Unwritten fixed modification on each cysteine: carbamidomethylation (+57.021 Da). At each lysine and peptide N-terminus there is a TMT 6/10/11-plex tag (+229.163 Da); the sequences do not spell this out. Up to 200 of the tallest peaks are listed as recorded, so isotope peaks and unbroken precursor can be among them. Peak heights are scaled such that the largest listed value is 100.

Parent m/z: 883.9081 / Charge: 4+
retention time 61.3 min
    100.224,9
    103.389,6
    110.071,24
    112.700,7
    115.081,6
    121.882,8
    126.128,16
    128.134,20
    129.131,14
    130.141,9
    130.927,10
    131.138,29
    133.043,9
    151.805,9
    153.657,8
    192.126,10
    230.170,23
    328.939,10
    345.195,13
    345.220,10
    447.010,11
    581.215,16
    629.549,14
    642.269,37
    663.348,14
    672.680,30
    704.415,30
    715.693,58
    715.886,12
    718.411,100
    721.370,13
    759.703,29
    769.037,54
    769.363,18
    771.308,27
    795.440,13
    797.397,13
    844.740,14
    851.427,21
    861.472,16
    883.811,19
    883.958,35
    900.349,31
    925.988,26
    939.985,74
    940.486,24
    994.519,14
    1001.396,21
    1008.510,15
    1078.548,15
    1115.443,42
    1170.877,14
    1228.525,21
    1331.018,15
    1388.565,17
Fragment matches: [(642.27, "y5"), (771.31, "y6 +E"), (900.35, "y7 +E"), (1001.40, "y8 +T"), (1115.44, "y9 +N"), (1228.53, "y10 +I"), (1388.57, "y11 +C"), (851.43, "b5"), (1078.55, "b7 +LN"), (718.41, "b8++ +K"), (795.44, "b10++ +PG"), (939.99, "b12++ +CE"), (1008.51, "b13++ +H"), (672.68, "b13+++"), (715.69, "b14+++ +E"), (769.04, "b15+++ +C"), (844.74, "b17+++ +IN"), (581.22, "internal-PGCEH"), (110.07, "immonium H"), (133.04, "immonium C(cam)"), (230.17, "intact tag"), (126.13, "reporter"), (128.13, "reporter"), (129.13, "reporter"), (130.14, "reporter"), (131.14, "reporter"), (940.49, "b12++ 13C")]
Peptide: INYCALNKPGCEHECINTEEGYSCR, 0.99
Modifications: only the fixed ones
Molecular formula: C141[13C]8H232N40[15N]2O49S4
From protein: VWFA domain-containing protein (MATN2, A0ABI7ZMB3)
Taxon: Felis catus
Measured neutral mass: 3531.603 Da
Order not fixed by the main ion series: I1-A5, L6-N7, P9-G10, C11-E12, G21-R25

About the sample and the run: The sample material stems from Felis catus. Conditions of this sample: material: kidney medulla. The proteins had been digested by trypsin. The mass spectrometer was Orbitrap Fusion Lumos.